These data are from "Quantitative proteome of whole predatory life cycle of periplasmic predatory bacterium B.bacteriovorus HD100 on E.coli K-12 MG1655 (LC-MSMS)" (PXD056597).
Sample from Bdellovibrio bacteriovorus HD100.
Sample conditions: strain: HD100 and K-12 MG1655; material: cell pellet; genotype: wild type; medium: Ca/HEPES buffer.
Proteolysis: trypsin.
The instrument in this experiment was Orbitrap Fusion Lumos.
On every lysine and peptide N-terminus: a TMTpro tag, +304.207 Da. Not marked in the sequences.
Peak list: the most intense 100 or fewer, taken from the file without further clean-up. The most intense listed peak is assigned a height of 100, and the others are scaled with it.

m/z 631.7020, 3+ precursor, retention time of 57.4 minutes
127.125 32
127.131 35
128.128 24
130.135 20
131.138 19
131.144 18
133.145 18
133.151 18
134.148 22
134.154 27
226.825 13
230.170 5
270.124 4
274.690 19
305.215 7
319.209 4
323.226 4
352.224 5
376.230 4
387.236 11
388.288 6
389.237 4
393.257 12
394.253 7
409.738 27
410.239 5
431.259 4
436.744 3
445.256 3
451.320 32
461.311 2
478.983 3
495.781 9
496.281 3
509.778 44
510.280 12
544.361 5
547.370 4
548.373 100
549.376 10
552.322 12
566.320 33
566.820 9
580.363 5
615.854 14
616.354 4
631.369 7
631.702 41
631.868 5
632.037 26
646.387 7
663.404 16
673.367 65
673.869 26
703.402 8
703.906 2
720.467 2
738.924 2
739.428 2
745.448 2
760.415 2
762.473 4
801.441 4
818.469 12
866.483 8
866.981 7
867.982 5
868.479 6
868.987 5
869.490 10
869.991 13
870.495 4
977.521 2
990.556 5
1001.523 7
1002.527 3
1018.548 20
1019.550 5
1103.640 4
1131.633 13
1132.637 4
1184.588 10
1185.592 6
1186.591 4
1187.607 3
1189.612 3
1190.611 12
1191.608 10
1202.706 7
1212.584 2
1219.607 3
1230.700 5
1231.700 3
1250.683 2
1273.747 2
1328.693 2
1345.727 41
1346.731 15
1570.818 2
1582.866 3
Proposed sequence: RIEDAELVDPK [0.99]
Modifications: only the fixed ones
Formula: C71[13C]14H143N17[15N]4O26
Matched intensity: 76%
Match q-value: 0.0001
Precursor neutral mass: 1892.084 Da
Order not shown by the fragments: I2-E3
Annotation:
548.373: y2
673.367: b9^2
509.778: b6^2
631.702: precursor^3
1345.727: b9
127.131: reporter ion
566.320: b7^2
127.125: reporter ion
451.320: y1
409.738: b4^2
134.154: reporter ion
673.869: b9^2 isotope
632.037: precursor^3 isotope
128.128: reporter ion
134.148: reporter ion
130.135: reporter ion
1018.548: b6
131.138: reporter ion
274.690: y2^2
133.151: reporter ion
133.145: reporter ion
131.144: reporter ion
663.404: y3
1346.731: b9 isotope
615.854: b8^2
1131.633: b7
510.280: b6^2 isotope
818.469: b4
549.376: y2 isotope
566.820: b7^2 isotope
1202.706: a8
305.215: whole tag
1001.523: b6-17
1230.700: b8
990.556: a6
410.239: b4^2 isotope
352.224: b3^2
1019.550: b6 isotope
616.354: b8^2 isotope
1132.637: b7 isotope
762.473: y4
801.441: b4-17
1103.640: a7
436.744: b5-17^2
1002.527: b6-17 isotope
1231.700: b8 isotope
445.256: b5^2
461.311: b1
1328.693: b9-17
745.448: y4-17